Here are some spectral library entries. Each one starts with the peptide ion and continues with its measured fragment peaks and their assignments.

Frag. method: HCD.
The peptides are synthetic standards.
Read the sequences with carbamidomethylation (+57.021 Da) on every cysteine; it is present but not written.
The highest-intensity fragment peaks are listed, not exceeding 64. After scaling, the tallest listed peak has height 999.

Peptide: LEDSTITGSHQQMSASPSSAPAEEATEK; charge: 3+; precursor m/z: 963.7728
[
peak(185.0921, 47) <internal SP>
peak(215.1387, 160) <a2>
peak(243.1336, 170) <b2>
peak(254.1135, 44)
peak(325.1498, 49)
peak(343.1603, 55) <internal SASP>
peak(358.1598, 93) <b3>
peak(427.1819, 42) <b4-H2O>
peak(437.7102, 72) <y8++>
peak(445.1902, 38) <b4>
peak(448.2387, 56) <y4>
peak(510.2174, 39)
peak(528.2272, 90) <b5-H2O>
peak(546.2393, 63) <b5>
peak(577.2818, 49) <y5>
peak(599.7819, 43) <y12-H2O++>
peak(608.7875, 690) <y12++>
peak(641.3160, 48) <b6-H2O>
peak(649.3058, 67) <b12++>
peak(652.3038, 171) <y13++>
peak(659.3249, 42) <b6>
peak(676.8235, 43)
peak(706.3239, 56) <y6>
peak(714.8214, 47) <b13++>
peak(728.3027, 42)
peak(749.3328, 65) <b14-H2O++>
peak(758.3399, 46) <b14++>
peak(762.8199, 38)
peak(770.3265, 52)
peak(771.8276, 39)
peak(784.8543, 84) <b15-H2O++>
peak(793.8568, 65) <b15++>
peak(819.3657, 48)
peak(827.3535, 38)
peak(828.3682, 128) <b16-H2O++>
peak(837.3739, 131) <b16++>
peak(857.3513, 37)
peak(874.4141, 839) <y8>
peak(945.4512, 187) <y9>
peak(957.7678, 66) <precursor-H2O+++>
peak(990.4398, 42)
peak(999.4422, 59) <b20-H2O++>
peak(1008.4507, 51) <b20++>
peak(1015.4238, 62)
peak(1032.4828, 172) <y10>
peak(1065.4723, 89) <y21++>
peak(1106.9968, 44) <y22-H2O++>
peak(1115.9961, 239) <y22++>
peak(1119.5155, 177) <y11>
peak(1169.5406, 38) <b11>
peak(1172.5408, 88) <y23++>
peak(1198.5640, 49) <y12-H2O>
peak(1216.5679, 999) <y12>
peak(1223.0585, 48) <y24++>
peak(1267.0811, 61)
peak(1297.6050, 72) <b12>
peak(1303.6005, 245) <y13>
peak(1324.0916, 157) <y26++>
peak(1374.6395, 84) <y14>
peak(1428.6401, 70) <b13>
peak(1461.6624, 86) <y15>
peak(1586.7046, 90) <b15>
peak(1655.7280, 71) <b16-H2O>
peak(1673.7426, 209) <b16>
]
Assignment confidence: secure, 99%